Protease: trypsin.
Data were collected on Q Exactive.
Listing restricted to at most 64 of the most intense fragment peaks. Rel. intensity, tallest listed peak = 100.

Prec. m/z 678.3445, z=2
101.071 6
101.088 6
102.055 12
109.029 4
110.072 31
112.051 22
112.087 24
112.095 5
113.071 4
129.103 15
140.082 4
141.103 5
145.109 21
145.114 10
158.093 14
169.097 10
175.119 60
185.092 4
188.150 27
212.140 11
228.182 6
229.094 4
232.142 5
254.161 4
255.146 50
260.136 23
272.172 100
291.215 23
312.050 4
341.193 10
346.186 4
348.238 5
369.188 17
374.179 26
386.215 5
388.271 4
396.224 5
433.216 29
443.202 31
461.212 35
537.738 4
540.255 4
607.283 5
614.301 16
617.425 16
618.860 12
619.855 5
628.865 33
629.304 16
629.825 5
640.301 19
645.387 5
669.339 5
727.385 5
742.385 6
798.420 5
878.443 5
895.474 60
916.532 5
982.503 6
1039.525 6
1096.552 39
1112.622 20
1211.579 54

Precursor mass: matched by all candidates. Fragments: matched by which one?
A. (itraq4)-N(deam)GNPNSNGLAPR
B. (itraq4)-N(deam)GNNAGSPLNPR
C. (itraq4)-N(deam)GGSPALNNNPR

C ((itraq4)-N(deam)GGSPALNNNPR).

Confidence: confident
Ion assignments:
y1	175.119
y2	272.172
y3	386.215
y5	614.301
y6	727.385
y7	798.420
y8	895.474
y9	982.503
y10	1039.525
y11	1096.552
b1	260.136
b3	374.179
b4	461.212
b6	629.304
b7	742.385
y1-NH3	158.093
y2-H2O	254.161
y2-NH3	255.146
y3-NH3	369.188
y8-NH3	878.443
b4-H2O	443.202
b5-H2O	540.255
a1	232.142
a3	346.186
a4	433.216
precursor-H2O++	669.339
internal PA-CO	141.103
internal PA	169.097
internal SP	185.092
internal NN	229.094
internal PALN	396.224
R-NH3 immonium	112.087
intact tag	145.109